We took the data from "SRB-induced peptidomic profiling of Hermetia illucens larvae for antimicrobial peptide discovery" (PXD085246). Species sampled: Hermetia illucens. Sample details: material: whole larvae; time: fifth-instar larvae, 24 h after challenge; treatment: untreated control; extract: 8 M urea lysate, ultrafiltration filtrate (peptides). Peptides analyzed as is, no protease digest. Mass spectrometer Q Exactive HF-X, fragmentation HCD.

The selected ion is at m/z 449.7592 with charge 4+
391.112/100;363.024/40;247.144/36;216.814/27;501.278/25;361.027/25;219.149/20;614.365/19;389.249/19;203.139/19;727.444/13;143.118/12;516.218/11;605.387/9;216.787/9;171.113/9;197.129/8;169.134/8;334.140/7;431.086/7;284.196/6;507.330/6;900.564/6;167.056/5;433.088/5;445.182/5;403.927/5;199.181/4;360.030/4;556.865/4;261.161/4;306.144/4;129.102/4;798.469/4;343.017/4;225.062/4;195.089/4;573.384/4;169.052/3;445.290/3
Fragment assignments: 445.29: y4 | 573.38: y5 | 900.56: y8 | 507.33: y9++ | 556.87: y10++ | 605.39: y11++ | 403.93: y11+++ | 195.09: b2 | 445.18: b4 | 516.22: b5
Possible peptides:
  HGSYAAPVIDVLKKRAA (fairly high)
Modified residues: none
Calculated monoisotopic mass: 1795.0105 Da
Bonds covered: 9 of 16
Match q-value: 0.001
Protein: Uncharacterized protein (HERILL_LOCUS4691, A0A7R8UJ42)
Position in protein: 85-101
Observed mass: 1795.008 Da
Stretches of unproven order: H1-G2, S3-Y4, D10-L12, K14-A17